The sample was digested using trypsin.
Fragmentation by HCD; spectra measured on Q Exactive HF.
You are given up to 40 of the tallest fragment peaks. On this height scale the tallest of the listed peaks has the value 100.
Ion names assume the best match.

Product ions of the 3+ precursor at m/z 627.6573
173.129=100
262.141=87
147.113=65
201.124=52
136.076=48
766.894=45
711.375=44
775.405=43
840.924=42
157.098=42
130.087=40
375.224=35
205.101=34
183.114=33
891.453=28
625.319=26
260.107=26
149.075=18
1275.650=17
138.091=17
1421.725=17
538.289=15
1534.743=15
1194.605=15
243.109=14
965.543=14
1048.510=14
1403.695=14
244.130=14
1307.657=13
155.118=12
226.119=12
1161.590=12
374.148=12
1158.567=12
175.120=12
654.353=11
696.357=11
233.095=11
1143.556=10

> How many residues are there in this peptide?
The peptide has 16 residues.

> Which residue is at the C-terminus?
The residue is lysine (K).

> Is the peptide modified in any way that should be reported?
None to report.

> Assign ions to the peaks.
y1-NH3: 130.087
immonium Y: 136.076
y1: 147.113
a2: 173.129
b2-H2O: 183.114
b2: 201.124
int TM-CO: 205.101
int TM: 233.095
int QN: 243.109
y2-H2O: 244.130
int MQ: 260.107
y2: 262.141
int MQN: 374.148
y3: 375.224
y4: 538.289
y5: 625.319
y11(2+): 654.353
y6: 696.357
y12(2+): 711.375
y13-NH3(2+): 766.894
y13(2+): 775.405
y14(2+): 840.924
y15(2+): 891.453
y8: 965.543
y10: 1194.605

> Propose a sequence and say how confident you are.
VTMQNLNDRLASYLDK
Assignment confidence: almost certain
Close rivals: none close

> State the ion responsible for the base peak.
m/z 173.129 is labelled a2, which refers to the first 2 residues (VT), charge 1+, minus CO.

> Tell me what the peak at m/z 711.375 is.
m/z 711.375: y12(2+), the last 12 residues (NLNDRLASYLDK), charge 2+.

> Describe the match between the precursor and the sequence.
The mass error is +2.1 ppm, as the calculated m/z is 627.6560.

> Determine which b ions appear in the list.
b2.